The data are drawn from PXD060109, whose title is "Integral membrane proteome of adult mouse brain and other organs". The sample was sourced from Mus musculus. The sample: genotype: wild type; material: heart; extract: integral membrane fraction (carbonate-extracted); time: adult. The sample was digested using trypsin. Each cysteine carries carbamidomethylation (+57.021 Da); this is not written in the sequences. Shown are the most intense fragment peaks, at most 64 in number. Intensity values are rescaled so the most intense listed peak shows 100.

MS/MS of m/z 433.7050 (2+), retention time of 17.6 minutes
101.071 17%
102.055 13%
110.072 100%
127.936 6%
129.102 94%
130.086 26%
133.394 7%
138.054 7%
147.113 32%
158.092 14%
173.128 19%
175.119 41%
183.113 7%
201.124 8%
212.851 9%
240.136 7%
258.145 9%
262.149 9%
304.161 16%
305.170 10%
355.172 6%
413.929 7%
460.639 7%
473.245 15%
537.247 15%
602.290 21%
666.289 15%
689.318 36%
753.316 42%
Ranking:
- LSEQM[Oxidation]SR (prob. 99%)
Modified residues: oxidation on M5
Chemical formula: C33H59N11O14S
Theoretical neutral mass: 865.3964 Da
Mass error: -1.1 ppm
Cleavages seen: 5 of 6
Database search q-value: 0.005
Taxon: Mus musculus
Measured neutral mass: 865.395 Da
Order taken from the database: Q4-M5
Annotation:
101.071 17% "imm(Q)"
102.055 13% "imm(E)"
110.072 100% "n/a"
127.936 6% "n/a"
129.102 94% "n/a"
130.086 26% "n/a"
133.394 7% "n/a"
138.054 7% "n/a"
147.113 32% "n/a"
158.092 14% "y1-NH3"
173.128 19% "a2"
175.119 41% "y1"
183.113 7% "b2-H2O"
201.124 8% "b2"
212.851 9% "n/a"
240.136 7% "n/a"
258.145 9% "n/a"
262.149 9% "y2"
304.161 16% "n/a"
305.170 10% "n/a"
355.172 6% "n/a"
413.929 7% "n/a"
460.639 7% "n/a"
473.245 15% "y4-CH4SO"
537.247 15% "y4"
602.290 21% "y5-CH4SO"
666.289 15% "y5"
689.318 36% "y6-CH4SO"
753.316 42% "y6"